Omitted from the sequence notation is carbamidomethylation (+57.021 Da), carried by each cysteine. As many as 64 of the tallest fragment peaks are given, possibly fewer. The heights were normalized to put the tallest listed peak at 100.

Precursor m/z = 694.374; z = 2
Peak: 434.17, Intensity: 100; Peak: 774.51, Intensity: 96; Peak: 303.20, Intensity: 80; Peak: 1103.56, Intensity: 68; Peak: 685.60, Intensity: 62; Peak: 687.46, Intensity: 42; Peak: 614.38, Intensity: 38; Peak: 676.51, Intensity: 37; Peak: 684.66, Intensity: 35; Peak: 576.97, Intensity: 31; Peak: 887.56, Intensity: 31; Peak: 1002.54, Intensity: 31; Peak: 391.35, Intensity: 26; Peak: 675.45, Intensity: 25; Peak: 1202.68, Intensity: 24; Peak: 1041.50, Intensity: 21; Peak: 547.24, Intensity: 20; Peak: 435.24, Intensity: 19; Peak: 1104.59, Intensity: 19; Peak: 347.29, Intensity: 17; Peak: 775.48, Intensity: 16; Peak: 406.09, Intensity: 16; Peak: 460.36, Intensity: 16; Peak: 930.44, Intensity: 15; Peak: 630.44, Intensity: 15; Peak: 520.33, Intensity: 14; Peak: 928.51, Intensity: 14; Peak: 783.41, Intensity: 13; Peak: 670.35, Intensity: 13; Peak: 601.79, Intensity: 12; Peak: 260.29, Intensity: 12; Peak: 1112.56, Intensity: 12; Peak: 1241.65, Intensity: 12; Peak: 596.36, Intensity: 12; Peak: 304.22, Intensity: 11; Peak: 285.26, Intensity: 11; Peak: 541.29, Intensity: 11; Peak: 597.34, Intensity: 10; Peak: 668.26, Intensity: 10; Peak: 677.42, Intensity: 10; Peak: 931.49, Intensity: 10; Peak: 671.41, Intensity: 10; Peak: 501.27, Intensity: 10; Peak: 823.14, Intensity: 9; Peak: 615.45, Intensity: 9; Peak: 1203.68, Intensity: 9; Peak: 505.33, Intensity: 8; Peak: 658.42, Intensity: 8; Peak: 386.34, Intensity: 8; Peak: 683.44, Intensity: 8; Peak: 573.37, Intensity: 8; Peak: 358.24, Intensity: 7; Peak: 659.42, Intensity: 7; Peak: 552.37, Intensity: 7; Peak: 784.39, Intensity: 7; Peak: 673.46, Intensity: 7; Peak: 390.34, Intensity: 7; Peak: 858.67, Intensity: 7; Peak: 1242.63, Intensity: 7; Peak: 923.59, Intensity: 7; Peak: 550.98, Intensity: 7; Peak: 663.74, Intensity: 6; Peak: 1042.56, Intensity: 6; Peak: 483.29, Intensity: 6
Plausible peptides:
1) GQVTDISGGLLAEK - almost certain
Modified residues: none; Elemental formula: C59H102N16O22; Monoisotopic mass: 1386.7355 Da; Explained intensity: 51%; Cleavages seen: 12 of 13; Neutral mass: 1386.733 Da; Order not shown by the fragments: G1-Q2
Fragment ions: b3+ = 285.26; y3+ = 347.29; a4+ = 358.24; b4+ = 386.34; y4+ = 460.36; b5-H2O+ = 483.29; b5+ = 501.27; y11++ = 552.37; y5+ = 573.37; b6-H2O+ = 596.36; b6+ = 614.38; b6+ 13C = 615.45; y6+ = 630.44; a7+ = 673.46; b7-H2O+ = 683.44; parent-H2O++ = 685.60; y7+ = 687.46; y8+ = 774.51; y8+ 13C = 775.48; y9+ = 887.56; b10+ = 928.51; y10+ = 1002.54; b11+ = 1041.50; b11+ 13C = 1042.56; y11+ = 1103.56; y11+ 13C = 1104.59; b12+ = 1112.56; y12+ = 1202.68; y12+ 13C = 1203.68; b13+ = 1241.65; b13+ 13C = 1242.63

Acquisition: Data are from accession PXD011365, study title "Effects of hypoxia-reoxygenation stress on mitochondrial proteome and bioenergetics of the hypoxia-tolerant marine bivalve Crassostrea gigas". The sample comes from Magallana gigas. enzyme=trypsin. Fragments were measured at unit resolution, so match them within 0.5 m/z.